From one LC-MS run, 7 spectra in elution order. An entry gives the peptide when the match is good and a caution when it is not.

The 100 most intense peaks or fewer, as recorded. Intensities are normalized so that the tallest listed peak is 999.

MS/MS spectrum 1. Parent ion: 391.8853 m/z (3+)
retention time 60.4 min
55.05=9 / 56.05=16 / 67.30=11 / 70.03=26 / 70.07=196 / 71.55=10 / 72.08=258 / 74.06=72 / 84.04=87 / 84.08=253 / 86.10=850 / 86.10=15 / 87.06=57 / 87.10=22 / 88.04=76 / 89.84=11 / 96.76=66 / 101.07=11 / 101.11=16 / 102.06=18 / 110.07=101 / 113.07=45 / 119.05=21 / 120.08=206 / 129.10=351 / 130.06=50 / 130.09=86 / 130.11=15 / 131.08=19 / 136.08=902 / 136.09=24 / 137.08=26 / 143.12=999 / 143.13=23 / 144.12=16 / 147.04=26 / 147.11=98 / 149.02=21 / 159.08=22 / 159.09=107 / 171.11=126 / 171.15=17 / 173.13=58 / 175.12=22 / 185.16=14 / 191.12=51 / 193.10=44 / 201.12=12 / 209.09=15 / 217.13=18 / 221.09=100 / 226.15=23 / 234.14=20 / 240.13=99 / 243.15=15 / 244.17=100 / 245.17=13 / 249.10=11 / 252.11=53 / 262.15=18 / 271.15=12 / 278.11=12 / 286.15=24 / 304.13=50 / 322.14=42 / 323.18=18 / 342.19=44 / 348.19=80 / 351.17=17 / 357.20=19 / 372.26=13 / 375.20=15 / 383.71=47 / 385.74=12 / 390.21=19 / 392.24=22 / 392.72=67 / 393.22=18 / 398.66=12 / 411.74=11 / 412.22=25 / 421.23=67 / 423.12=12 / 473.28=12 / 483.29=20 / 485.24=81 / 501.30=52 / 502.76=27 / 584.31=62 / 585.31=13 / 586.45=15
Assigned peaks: 70.07: imm. P | 74.06: y1^2 | 84.04: imm. E-H2O | 84.08: imm. K-NH3 | 87.06: a1 | 101.11: imm. K | 102.06: imm. E | 113.07: b2-H2O^2 | 120.08: imm. F | 129.10: y1-H2O | 130.09: y1-NH3 | 130.11: y1-H2O isotope | 147.11: y1 | 159.09: imm. W | 226.15: y2-H2O | 243.15: b2 | 244.17: y2 | 245.17: y2 isotope | 262.15: y6^3 | 372.26: y3 | 383.71: y6-H2O^2 | 390.21: b3 | 483.29: y4-H2O | 501.30: y4
Matches:
* NKFPWEKPK, 0.65

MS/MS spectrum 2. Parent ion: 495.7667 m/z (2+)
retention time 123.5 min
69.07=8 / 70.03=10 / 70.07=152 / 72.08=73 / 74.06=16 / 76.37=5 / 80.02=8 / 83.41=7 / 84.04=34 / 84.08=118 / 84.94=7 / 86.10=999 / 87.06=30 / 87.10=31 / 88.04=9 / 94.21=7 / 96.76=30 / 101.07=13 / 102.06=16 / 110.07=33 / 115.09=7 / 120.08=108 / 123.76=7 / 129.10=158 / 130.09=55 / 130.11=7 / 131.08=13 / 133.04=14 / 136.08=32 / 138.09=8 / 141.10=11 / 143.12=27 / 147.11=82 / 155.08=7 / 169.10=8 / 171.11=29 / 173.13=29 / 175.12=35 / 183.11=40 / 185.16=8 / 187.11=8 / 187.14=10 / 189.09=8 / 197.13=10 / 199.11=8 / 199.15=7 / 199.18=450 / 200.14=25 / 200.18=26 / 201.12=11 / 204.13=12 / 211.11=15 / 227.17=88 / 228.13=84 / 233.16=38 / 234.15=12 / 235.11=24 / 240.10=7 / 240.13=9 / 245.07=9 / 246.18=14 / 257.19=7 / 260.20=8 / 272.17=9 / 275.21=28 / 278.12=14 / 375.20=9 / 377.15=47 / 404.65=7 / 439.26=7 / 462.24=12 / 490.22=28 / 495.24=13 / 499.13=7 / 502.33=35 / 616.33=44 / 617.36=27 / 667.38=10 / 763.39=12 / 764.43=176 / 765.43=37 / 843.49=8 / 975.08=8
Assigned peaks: 70.07: imm. P | 72.08: imm. V | 84.08: imm. K-NH3 | 86.10: imm. L/I | 87.06: imm. N | 87.10: imm. L/I isotope | 88.04: imm. D | 120.08: imm. F | 129.10: y1-H2O | 130.09: y1-NH3 | 130.11: y1-H2O isotope | 141.10: int(PA-CO) | 147.11: y1 | 169.10: int(PA) | 200.14: a2 | 211.11: b2-NH3 | 228.13: b2 | 246.18: y2 | 375.20: b3 | 616.33: y6 | 763.39: y7
Matches:
* LNFPASDVK, 0.55

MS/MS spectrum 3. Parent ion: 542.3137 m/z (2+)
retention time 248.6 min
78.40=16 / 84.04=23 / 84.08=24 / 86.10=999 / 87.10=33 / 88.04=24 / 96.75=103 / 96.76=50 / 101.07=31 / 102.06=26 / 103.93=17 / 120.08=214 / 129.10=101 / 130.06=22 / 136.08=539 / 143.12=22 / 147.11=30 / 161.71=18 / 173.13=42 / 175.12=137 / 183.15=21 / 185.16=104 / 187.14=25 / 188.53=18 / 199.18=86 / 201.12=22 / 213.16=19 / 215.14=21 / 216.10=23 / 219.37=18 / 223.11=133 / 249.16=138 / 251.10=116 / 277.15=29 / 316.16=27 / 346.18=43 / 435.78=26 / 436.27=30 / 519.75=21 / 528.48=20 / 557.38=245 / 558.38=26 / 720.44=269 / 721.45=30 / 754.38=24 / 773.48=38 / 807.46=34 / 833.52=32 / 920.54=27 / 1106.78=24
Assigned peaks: no assignments
Matches: no peptide assigned

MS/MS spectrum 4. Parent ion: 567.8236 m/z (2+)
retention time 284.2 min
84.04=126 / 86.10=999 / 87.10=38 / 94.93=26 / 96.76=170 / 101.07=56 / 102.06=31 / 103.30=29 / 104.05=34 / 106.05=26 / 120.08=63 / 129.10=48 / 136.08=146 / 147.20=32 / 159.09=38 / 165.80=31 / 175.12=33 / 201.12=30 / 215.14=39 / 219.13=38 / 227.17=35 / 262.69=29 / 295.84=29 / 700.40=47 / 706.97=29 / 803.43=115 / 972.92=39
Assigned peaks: 84.04: imm. Q-NH3 | 86.10: imm. L/I | 87.10: imm. L/I isotope | 101.07: imm. Q | 106.05: y1 | 136.08: imm. Y | 201.12: y2-H2O | 219.13: y2 | 227.17: int(IL) | 803.43: b7
Matches:
* VPTTYIQILS, 0.50

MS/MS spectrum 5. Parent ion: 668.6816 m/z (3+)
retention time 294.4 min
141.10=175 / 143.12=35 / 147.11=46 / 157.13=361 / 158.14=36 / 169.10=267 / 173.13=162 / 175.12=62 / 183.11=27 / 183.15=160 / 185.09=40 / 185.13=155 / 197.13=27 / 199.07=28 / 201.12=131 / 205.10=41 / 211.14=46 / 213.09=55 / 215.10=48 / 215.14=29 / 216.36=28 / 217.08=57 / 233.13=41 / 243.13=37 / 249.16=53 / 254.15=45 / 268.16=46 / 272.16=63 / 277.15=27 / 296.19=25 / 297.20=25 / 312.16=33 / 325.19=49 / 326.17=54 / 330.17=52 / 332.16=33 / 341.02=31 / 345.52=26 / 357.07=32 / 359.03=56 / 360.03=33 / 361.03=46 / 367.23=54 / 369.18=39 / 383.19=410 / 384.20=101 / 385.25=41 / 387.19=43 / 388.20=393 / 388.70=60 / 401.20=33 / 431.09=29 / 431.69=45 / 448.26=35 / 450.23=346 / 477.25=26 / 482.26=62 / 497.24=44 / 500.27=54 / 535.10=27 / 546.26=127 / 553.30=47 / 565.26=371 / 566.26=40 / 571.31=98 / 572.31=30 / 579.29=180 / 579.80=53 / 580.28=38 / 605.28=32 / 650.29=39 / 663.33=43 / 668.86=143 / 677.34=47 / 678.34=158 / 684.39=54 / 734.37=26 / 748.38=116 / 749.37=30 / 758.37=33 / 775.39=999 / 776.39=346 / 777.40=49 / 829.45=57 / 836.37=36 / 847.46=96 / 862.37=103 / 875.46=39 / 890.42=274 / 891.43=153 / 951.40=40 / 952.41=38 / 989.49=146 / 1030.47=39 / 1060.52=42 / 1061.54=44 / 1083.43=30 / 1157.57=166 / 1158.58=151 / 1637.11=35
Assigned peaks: no assignments
Matches: unidentified

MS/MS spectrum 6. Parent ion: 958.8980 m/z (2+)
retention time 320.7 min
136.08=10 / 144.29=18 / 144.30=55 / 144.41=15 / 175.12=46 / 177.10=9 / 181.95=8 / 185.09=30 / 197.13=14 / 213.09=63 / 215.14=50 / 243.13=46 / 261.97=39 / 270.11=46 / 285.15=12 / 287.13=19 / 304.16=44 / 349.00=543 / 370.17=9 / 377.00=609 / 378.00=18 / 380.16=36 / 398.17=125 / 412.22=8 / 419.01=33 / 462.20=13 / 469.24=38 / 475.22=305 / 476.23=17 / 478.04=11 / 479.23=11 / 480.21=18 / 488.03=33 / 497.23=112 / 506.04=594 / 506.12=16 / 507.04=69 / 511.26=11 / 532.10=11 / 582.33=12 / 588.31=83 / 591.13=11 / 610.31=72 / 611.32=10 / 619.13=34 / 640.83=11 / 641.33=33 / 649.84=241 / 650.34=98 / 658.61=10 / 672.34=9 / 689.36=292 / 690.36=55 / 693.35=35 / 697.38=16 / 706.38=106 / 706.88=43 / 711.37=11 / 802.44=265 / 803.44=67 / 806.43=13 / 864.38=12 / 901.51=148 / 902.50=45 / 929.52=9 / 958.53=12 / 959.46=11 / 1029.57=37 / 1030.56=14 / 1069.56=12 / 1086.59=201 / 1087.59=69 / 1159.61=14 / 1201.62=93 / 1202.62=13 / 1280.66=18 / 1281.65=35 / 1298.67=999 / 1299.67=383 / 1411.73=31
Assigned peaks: no assignments
Matches: not identified

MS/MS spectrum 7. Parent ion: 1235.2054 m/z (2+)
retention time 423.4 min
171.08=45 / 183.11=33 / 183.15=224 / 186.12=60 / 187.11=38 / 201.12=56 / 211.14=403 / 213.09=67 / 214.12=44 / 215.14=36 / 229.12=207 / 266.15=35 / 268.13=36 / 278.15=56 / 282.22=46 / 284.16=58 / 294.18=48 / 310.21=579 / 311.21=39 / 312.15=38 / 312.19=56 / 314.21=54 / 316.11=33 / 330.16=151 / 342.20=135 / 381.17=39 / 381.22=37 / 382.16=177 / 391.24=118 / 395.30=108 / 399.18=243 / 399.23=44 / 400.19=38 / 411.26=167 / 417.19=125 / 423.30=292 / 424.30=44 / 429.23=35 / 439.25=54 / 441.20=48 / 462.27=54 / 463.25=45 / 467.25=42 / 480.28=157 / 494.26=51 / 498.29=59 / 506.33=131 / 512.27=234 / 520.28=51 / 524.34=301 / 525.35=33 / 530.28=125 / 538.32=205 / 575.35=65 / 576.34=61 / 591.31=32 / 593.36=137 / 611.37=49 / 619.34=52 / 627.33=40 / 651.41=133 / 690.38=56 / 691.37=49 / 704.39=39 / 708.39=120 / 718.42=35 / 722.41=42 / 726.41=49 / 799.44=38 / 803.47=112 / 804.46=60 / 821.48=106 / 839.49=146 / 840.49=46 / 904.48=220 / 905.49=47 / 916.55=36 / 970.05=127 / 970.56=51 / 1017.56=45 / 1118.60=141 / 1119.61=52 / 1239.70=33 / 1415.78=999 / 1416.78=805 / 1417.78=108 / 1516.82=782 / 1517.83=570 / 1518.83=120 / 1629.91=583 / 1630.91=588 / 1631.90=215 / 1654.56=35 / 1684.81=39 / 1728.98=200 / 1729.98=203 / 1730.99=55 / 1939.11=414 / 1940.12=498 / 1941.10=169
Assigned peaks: no assignments
Matches: no peptide assigned

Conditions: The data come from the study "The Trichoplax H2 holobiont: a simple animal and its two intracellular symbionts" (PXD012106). This one is from Trichoplax sp. H2. Recorded for this sample: material: whole animals. The protease here was trypsin. Spectra from Q Exactive, fragmentation method HCD.